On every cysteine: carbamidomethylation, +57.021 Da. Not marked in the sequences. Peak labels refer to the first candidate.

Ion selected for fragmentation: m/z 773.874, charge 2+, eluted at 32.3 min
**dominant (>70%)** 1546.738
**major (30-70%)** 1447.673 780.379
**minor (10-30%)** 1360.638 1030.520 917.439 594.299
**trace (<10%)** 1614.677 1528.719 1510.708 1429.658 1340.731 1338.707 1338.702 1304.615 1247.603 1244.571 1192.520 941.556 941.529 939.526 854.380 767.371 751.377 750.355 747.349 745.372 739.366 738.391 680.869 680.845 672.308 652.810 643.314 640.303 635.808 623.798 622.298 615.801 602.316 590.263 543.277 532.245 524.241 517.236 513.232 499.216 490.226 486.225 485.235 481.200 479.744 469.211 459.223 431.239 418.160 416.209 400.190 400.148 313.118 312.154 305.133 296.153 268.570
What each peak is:
y3	431.24
y6^2	459.22
b6-18	499.22
y4	594.30
y9^2	623.80
y10-18^2	643.31
y11-17^2	672.31
b8	767.37
y5	780.38
y6	917.44
y7	1030.52
b11	1244.57
y11	1360.64
y12-18	1429.66
y12	1447.67
precursor	1546.74
Call: VSGGSELHWYQQR
ID confidence: 99%
Modifications: none
Chemical formula: C68H99N21O21
Theoretical neutral mass: 1545.7324 Da
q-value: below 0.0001
Protein: Ig-like domain-containing protein (A0A8C9YRE4)
Protein positions: 55-67
Precursor neutral mass: 1545.733 Da

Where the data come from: Enzymatic digestion was performed using trypsin. The peptides were measured on timsTOF Pro.